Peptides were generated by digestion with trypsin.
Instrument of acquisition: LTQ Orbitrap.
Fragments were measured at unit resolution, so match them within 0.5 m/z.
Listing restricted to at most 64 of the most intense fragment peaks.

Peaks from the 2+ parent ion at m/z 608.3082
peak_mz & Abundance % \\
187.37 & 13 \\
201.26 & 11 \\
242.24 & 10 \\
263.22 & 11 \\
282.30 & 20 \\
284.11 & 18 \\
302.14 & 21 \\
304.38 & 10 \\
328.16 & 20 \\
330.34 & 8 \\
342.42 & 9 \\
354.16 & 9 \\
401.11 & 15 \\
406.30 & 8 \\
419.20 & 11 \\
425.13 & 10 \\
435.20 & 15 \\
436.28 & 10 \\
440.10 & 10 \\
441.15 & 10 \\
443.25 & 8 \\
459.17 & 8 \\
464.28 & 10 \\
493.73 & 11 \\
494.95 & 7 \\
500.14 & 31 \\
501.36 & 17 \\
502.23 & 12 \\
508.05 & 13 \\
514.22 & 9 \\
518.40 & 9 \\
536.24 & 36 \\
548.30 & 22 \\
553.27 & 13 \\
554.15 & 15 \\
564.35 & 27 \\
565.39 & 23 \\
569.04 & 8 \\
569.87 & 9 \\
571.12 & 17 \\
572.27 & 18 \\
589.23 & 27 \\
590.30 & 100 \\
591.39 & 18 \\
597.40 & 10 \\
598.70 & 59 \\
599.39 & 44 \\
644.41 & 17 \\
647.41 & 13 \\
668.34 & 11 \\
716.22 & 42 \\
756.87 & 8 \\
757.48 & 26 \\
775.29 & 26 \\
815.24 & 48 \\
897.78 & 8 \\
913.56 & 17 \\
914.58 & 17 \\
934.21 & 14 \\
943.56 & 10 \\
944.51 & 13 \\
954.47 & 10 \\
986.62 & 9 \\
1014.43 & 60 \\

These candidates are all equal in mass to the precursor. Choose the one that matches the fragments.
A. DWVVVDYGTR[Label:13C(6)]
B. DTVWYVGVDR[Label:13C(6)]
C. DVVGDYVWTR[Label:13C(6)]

A fits best. The counts of b and y ions that match are 10 for A, 2 for B and 3 for C.

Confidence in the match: almost certain
Interpreted peaks: 282.30 (y2) | 716.22 (y6) | 815.24 (y7) | 302.14 (b2) | 401.11 (b3) | 500.14 (b4) | 284.11 (b2-H2O)